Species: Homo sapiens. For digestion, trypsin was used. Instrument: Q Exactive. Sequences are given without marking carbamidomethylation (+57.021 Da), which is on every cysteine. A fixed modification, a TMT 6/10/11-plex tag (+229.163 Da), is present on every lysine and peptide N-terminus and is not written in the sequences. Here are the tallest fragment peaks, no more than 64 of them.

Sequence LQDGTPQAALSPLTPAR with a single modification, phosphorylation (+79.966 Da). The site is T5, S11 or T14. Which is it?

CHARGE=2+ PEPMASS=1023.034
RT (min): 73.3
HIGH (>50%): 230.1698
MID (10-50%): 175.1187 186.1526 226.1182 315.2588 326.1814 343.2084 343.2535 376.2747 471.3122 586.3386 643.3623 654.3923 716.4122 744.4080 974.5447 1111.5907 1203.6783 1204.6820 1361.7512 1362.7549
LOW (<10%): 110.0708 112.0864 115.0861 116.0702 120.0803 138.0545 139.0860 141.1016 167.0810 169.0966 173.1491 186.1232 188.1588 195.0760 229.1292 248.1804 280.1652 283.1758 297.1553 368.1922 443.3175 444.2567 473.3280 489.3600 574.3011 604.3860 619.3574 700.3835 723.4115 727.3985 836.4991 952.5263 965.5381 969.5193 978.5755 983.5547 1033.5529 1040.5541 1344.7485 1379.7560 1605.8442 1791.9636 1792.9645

Looking at y4 at 444.2567 and y6 at 654.3923, the match is with S11, not with T14. Fits S11, not T5: b5 at 744.4080, b7 at 969.5193 and b9 at 1111.5907. The residue carrying it is S11: LQDGTPQAALS[Phospho]PLTPAR.

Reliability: 99%
Assigned peaks: 112.0864 immonium R-NH3, 141.1016 internal-PA-CO, 169.0966 internal-PA, 175.1187 y1, 226.1182 internal-PQ, 229.1292 y2-NH3, 230.1698 cleaved tag, 297.1553 internal-PQA, 315.2588 a1, 326.1814 y3-NH3, 343.2084 y3, 343.2535 b1, 368.1922 internal-PQAA, 443.3175 a2, 444.2567 y4, 471.3122 b2, 586.3386 b3, 643.3623 b4, 654.3923 y6, 716.4122 a5, 723.4115 y7-H3PO4, 744.4080 b5, 836.4991 y8-H3PO4, 969.5193 b7, 978.5755 y10-H3PO4, 1040.5541 b8, 1111.5907 b9, 1203.6783 y12-H3PO4, 1204.6820 y12-H3PO4 13C, 1361.7512 y14-H3PO4, 1362.7549 y14-H3PO4 13C